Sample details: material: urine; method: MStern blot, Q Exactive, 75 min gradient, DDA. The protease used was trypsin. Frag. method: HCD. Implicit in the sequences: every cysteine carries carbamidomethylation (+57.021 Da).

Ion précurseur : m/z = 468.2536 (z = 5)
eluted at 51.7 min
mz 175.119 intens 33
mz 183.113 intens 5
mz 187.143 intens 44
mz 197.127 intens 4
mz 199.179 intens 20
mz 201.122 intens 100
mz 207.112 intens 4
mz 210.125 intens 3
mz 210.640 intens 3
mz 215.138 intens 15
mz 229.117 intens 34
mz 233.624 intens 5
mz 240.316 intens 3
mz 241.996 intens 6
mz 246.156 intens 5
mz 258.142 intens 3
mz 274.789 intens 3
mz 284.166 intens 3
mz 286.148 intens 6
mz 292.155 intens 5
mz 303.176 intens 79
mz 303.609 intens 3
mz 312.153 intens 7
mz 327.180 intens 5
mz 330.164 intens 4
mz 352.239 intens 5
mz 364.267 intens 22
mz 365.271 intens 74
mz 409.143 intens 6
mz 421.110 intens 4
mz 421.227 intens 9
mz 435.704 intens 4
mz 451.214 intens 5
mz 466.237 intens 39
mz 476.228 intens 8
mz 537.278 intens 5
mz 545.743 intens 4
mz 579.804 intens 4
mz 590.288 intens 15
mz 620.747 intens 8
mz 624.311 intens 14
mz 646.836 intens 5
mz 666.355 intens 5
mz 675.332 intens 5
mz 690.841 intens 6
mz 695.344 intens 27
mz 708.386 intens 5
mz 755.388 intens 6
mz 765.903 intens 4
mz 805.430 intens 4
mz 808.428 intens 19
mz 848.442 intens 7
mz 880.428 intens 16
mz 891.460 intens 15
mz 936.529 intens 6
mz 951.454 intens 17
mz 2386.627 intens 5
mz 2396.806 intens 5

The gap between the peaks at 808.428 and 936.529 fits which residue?
A gap of 128.101 fits lysine (K), residue mass 128.095.

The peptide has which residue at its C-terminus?
That is arginine (R).

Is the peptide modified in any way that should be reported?
No, there is none to report.

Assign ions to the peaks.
{"y1+": 175.119, "y2+": 246.156, "y3+": 303.176, "y4+": 466.237, "y4++": 233.624, "y5+": 537.278, "y6+": 624.311, "y7+": 695.344, "y8+": 808.428, "y9+": 936.529, "y12++": 690.841, "y16++": 891.460, "b2+": 229.117, "y3-NH3+": 286.148, "a2+": 201.122, "int. IT-CO": 187.143, "int. IT-H2O": 197.127, "int. IT": 215.138, "int. DIT-H2O": 312.153, "int. DIT": 330.164}

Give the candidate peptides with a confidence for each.
  IDITLSSVKCFHKLASAYGAR | fairly confident

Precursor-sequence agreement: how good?
Theoretical m/z 468.2535; mass error +0.2 ppm.

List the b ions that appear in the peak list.
b2.

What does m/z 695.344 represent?
It is y7+ at m/z 695.344: the last 7 residues (ASAYGAR), charge 1+.